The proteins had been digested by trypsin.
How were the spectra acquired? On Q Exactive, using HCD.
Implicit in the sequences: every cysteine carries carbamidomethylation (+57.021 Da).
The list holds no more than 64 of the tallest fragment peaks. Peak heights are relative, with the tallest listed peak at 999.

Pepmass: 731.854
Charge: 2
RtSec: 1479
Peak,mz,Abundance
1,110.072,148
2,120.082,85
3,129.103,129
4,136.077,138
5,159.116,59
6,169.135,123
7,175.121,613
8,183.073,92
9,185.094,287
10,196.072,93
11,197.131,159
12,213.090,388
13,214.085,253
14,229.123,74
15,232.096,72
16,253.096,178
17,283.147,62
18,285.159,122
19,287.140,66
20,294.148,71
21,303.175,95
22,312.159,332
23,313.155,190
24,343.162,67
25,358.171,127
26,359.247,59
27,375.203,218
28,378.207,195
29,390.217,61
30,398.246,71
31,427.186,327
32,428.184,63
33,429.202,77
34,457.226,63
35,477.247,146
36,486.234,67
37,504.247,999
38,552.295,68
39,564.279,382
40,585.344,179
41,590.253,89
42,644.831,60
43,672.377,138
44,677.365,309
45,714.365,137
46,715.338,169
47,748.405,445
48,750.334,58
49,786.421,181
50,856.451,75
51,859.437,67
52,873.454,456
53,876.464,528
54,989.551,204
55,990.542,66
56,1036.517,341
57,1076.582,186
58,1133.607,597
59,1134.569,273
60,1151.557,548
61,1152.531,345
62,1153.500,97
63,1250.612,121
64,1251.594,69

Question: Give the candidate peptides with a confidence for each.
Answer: DPVDYSNSPEALR [99%]

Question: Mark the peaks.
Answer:
136.077 → imm(Y)
175.121 → y1
185.094 → a2
213.090 → b2
294.148 → b3-18
312.159 → b3
359.247 → y3
427.186 → b4
428.184 → int. NSPE
585.344 → y5
590.253 → b5
672.377 → y6
786.421 → y7
873.454 → y8
1036.517 → y9
1151.557 → y10
1250.612 → y11